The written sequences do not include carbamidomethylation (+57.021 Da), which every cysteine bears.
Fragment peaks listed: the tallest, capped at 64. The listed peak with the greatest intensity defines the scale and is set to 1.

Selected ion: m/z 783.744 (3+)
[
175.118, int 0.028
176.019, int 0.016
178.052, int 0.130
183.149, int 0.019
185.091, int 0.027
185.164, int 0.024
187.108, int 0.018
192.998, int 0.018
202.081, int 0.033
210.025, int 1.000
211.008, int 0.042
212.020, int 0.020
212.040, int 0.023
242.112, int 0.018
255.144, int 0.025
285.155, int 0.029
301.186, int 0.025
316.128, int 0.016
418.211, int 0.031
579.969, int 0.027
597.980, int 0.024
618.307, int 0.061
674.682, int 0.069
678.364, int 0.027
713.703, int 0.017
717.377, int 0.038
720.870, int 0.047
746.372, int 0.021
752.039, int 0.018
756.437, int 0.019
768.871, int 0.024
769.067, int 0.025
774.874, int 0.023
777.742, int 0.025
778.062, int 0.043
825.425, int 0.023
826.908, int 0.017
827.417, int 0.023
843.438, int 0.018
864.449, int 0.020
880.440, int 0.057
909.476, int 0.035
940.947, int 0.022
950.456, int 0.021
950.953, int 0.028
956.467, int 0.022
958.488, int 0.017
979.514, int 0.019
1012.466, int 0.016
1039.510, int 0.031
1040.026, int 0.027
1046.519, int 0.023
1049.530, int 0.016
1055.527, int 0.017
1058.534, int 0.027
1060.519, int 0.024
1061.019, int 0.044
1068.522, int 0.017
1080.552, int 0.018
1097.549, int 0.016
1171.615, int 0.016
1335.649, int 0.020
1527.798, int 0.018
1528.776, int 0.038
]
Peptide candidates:
#1 IVDNVRPDRQTVMFSATFPR - highly likely
PTMs: none; Theoretical neutral mass: 2348.2059 Da; Matched intensity: 19%; Bonds covered: 9 of 19; Precursor neutral mass: 2348.210 Da
Fragment assignments: 175.12 (y1), 678.36 (y6), 825.43 (y7), 956.47 (y8), 1055.53 (y9), 720.87 (y12++), 826.91 (y14++), 674.68 (y17+++), 909.48 (b8), 1039.51 (b18++), 255.14 (y2-NH3), 1060.52 (y18-NH3++), 827.42 (b14-H2O++), 185.16 (a2), 777.74 (precursor-H2O+++), 778.06 (precursor-NH3+++), 1061.02 (y18-NH3++ isotope)

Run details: Species in the dataset: Homo sapiens and Mus musculus. The proteins underwent trypsin digestion. These spectra were measured on Q Exactive.